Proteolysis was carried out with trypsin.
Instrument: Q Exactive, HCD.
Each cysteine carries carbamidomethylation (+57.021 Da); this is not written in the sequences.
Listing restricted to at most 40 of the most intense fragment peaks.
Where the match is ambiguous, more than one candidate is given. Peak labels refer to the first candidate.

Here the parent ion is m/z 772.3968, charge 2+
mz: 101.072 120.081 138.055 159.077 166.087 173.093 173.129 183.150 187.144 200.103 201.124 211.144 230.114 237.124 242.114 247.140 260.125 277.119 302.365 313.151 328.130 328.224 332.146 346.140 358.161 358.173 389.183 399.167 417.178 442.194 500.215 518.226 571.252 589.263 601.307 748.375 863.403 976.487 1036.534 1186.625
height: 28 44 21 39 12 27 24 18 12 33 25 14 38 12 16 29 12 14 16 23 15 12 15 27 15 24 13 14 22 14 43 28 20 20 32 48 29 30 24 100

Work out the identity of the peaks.
601.307  y6
748.375  y7 +F
863.403  y8 +D
976.487  y9 +L
1186.625  y11 +PI
159.077  b2 +TG
230.114  b3 +A
358.173  b4 +Q
313.151  int. PNT
101.072  Imm-Q
120.081  Imm-F

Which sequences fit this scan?
TGAQPILDFPNTGGR
Reliability: confident
Runners-up: none found

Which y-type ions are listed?
y6, y7, y8, y9 and y11.

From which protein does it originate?
Lpg1974 family pore-forming outer membrane protein (O6C86_10850, A0AAP3HGA8), residues 259 to 273.

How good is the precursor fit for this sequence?
The calculated m/z comes out at 772.3968, for an error of 0.0 ppm.